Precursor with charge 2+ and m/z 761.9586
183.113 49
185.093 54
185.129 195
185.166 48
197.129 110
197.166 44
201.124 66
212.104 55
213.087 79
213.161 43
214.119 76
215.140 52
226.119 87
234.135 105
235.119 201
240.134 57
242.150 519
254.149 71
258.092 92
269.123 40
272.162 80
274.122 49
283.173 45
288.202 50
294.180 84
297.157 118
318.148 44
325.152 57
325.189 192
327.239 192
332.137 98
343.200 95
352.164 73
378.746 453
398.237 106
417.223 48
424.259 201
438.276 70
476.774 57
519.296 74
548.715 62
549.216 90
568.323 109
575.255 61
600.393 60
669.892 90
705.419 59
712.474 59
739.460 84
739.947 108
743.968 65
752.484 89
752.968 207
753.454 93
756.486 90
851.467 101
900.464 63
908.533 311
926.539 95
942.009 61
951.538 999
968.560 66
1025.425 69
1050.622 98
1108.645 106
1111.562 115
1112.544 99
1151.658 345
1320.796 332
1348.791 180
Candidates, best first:
  LAGITVPDRVNVIR (99%)
PTMs: none
Elemental formula: C67H119N21O19
Monoisotopic mass: 1521.8991 Da
Precursor error: +2.3 ppm
Share of listed intensity explained: 42%
Neutral mass: 1521.903 Da
Assigned peaks:
- 288.202: y2
- 600.393: y5
- 756.486: y6
- 968.560: y8
- 669.892: y12^2
- 705.419: y13^2
- 185.129: b2
- 242.150: b3
- 1348.791: b13
- 739.460: y6-NH3
- 951.538: y8-NH3
- 1050.622: y9-NH3
- 1151.658: y10-NH3
- 1320.796: y12-H2O
- 438.276: b5-H2O
- 753.454: precursor-NH3^2
- 254.149: int. GIT-H2O
- 272.162: int. GIT
- 343.200: int. AGIT

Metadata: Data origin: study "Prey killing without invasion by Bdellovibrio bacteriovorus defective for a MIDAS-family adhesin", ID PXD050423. The digesting enzyme was trypsin. Instrument used: Q Exactive. Fragmentation used: HCD.